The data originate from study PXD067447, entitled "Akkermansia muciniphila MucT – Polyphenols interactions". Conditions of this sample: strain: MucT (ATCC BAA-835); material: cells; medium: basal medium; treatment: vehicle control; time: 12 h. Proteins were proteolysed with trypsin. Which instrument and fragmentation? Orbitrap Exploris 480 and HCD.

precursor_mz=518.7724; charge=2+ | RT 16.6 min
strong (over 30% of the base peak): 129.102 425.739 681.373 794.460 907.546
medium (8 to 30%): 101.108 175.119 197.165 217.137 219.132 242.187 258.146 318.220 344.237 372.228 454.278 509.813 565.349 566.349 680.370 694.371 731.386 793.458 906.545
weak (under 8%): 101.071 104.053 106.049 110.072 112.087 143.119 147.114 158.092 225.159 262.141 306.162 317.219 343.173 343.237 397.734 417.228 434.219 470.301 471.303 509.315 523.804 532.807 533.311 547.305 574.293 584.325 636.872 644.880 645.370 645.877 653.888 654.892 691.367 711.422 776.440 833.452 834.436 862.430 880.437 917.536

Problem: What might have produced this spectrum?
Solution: ADRFIQMR, probability 0.99

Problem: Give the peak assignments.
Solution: 175.12 = y1+, 306.16 = y2+, 434.22 = y3+, 547.31 = y4+, 694.37 = y5+, 425.74 = y6++, 343.17 = b3+, 731.39 = b6+, 862.43 = b7+, 158.09 = y1-NH3+, 833.45 = y6-NH3+, 417.23 = y6-NH3++, 834.44 = a7+, 101.07 = imm(Q), 104.05 = imm(M), 112.09 = imm(R-NH3)

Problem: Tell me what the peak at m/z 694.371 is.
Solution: The m/z 694.371 peak is y5+, meaning the last 5 residues (FIQMR), charge 1+.

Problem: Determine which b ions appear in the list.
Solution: b3, b6 and b7.

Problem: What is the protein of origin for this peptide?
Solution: Trypsin-like protein serine protease typically periplasmic contain C-terminal PDZ domain-like protein (Amuc_0670, B2UPX2), residues 511 to 518.